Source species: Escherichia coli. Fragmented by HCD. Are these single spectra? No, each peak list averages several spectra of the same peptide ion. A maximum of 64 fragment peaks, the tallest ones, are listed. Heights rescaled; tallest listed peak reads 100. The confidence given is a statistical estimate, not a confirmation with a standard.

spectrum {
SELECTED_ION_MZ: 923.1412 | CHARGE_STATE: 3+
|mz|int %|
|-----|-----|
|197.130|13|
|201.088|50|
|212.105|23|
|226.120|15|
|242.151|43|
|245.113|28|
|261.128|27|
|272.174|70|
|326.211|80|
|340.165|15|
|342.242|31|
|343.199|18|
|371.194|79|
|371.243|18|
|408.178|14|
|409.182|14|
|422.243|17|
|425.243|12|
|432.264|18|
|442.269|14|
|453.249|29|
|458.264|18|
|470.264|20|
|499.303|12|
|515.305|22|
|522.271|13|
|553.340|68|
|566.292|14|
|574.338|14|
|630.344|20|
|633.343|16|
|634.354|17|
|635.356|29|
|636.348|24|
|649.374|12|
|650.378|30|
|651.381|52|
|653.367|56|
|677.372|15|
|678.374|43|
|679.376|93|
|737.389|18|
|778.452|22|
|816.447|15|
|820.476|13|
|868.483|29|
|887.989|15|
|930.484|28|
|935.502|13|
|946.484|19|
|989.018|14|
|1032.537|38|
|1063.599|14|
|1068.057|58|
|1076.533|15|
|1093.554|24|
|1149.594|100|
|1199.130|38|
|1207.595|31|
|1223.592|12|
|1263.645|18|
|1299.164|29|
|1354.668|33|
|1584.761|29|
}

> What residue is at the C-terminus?
Lysine, K.

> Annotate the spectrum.
y3 +WVK at 432.264 | y5 +AA at 574.338 | y7 +FV at 820.476 | y8 +D at 935.502 | y9 +K at 1063.599 | y15(2+) at 887.989 | y17(2+) +SD at 989.018 | y18(2+) +S at 1032.537 | y19(2+) +A at 1068.057 | y20(2+) +Y at 1149.594 | y21(2+) +V at 1199.130 | y22(2+) +E at 1263.645 | y23(2+) +A at 1299.164 | b3 +AVA at 242.151 | b4 +E at 371.194 | b5 +V at 470.264 | a4 at 343.199 | a5 at 442.269

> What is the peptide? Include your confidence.
AVAEVYASSDAHEKFVKDFVAAWVK
Chance of being right: 99%
Not ruled out: none

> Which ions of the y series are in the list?
y3, y5, y7, y8, y9, y15, y17, y18, y19, y20, y21, y22 and y23.

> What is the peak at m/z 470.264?
The ion b5 accounts for m/z 470.264: the first 5 residues (AVAEV), charge 1+.

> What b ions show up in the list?
b3, b4 and b5.